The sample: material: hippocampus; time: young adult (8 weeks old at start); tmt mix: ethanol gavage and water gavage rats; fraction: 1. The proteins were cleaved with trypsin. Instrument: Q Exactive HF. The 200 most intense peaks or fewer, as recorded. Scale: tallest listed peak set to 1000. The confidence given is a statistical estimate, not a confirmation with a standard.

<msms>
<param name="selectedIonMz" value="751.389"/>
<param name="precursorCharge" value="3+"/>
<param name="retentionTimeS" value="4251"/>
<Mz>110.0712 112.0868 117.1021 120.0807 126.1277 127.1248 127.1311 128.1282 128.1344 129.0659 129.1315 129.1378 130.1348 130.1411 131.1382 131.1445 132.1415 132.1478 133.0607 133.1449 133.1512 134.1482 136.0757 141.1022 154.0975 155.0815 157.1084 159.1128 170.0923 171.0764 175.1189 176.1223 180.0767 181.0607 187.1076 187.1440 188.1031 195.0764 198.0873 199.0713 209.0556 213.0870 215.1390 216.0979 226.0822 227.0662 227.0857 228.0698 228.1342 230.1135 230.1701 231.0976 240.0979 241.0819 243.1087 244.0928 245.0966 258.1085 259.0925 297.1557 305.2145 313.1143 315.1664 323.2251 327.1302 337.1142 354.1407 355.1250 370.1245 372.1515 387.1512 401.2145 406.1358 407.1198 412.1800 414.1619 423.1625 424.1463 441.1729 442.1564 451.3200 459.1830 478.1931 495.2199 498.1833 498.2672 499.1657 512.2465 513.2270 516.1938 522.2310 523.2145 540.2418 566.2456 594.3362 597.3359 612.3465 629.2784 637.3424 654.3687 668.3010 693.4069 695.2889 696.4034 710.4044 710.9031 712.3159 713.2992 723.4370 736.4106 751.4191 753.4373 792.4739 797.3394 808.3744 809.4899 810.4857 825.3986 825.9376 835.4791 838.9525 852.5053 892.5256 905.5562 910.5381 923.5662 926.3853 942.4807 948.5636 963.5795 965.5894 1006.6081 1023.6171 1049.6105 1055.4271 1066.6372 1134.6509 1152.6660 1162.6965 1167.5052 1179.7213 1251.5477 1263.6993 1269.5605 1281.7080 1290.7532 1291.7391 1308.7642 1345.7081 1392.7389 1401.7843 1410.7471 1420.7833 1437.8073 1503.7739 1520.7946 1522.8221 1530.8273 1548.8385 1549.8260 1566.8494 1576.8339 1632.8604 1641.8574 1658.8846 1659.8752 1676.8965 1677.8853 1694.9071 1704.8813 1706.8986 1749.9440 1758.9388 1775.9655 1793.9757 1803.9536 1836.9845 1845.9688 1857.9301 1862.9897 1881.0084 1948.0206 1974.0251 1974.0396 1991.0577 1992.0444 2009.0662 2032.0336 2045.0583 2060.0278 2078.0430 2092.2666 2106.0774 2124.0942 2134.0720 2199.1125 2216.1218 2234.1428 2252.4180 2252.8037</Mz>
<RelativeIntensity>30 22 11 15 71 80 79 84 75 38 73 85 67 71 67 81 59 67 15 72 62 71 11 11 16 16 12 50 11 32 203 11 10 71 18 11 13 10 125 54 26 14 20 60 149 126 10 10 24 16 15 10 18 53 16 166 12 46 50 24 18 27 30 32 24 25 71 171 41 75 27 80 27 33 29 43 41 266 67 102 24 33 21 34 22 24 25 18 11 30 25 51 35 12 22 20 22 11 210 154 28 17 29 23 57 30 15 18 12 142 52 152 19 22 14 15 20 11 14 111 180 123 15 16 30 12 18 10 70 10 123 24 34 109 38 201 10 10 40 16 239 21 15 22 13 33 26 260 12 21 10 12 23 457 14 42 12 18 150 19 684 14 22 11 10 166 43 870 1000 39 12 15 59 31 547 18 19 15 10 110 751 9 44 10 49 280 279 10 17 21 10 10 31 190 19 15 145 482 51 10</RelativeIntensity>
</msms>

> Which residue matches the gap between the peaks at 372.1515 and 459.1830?
The interval measures 87.0315 and matches serine (S), residue mass 87.0320.

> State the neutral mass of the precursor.
By the relation M = (m/z − 1.00728) × 3, M is 2251.145 Da.

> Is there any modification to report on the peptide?
No modification to report.

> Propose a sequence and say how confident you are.
QDQSVQEEELTLVVPRPER
Match confidence: very high, 99%

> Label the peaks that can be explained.
112.09  imm R-NH3
126.13  reporter
127.12  reporter
127.13  reporter
128.13  reporter
128.13  reporter
129.13  reporter
129.14  reporter
130.13  reporter
130.14  reporter
131.14  reporter
131.14  reporter
132.14  reporter
132.15  reporter
133.14  reporter
133.15  reporter
134.15  reporter
157.11  y1-H2O
159.11  internal SV-CO
175.12  y1
176.12  y1 iso1
187.11  internal SV
187.14  internal LT-CO
215.14  internal LT
216.10  a2
226.08  b2-H2O
227.07  b2-NH3
227.09  b2-H2O iso1
228.07  b2-NH3 iso1
228.13  internal VQ
230.11  internal QE-CO
231.10  internal EE-CO
240.10  internal QE-H2O
241.08  internal EE-H2O
244.09  b2
245.10  b2 iso1
258.11  internal QE
259.09  internal EE
297.16  internal QSV-H2O
315.17  internal QSV
354.14  b3-H2O
355.13  b3-NH3
372.15  b3
387.15  internal QEE
401.21  y3
441.17  b4-H2O
442.16  b4-NH3
459.18  b4
516.19  internal QEEE
540.24  b5-H2O
637.34  y5-NH3
654.37  y5
668.30  b6-H2O
710.40  y12-H2O++
710.90  y12-H2O++ iso1
736.41  y6-NH3
753.44  y6
797.34  b7-H2O
835.48  y7-NH3
838.95  y14-H2O++
852.51  y7
926.39  b8-H2O
948.56  y8-NH3
965.59  y8
1049.61  y9-NH3
1055.43  b9-H2O
1066.64  y9
1162.70  y10-NH3
1179.72  y10
1269.56  b11-H2O
1290.75  y11-H2O
1291.74  y11-NH3
1308.76  y11
1420.78  y12-NH3
1437.81  y12
1548.84  y13-H2O
1566.85  y13
1676.90  y14-H2O
1677.89  y14-NH3
1694.91  y14
1775.97  y15-H2O
1793.98  y15
1862.99  y16-H2O
1881.01  y16
1991.06  y17-H2O
1992.04  y17-NH3
2009.07  y17
2060.03  b18-H2O
2078.04  b18
2106.08  y18-H2O
2124.09  y18

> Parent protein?
CRACD like (Cracdl, A0A8I6AQQ3), residues 665 to 683 (other genes whose proteins hold it: 1).

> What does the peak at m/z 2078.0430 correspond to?
The peak at m/z 2078.0430 belongs to b18, i.e. the first 18 residues (QDQSVQEEELTLVVPRPE), charge 1+.

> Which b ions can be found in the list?
b2, b3, b4 and b18.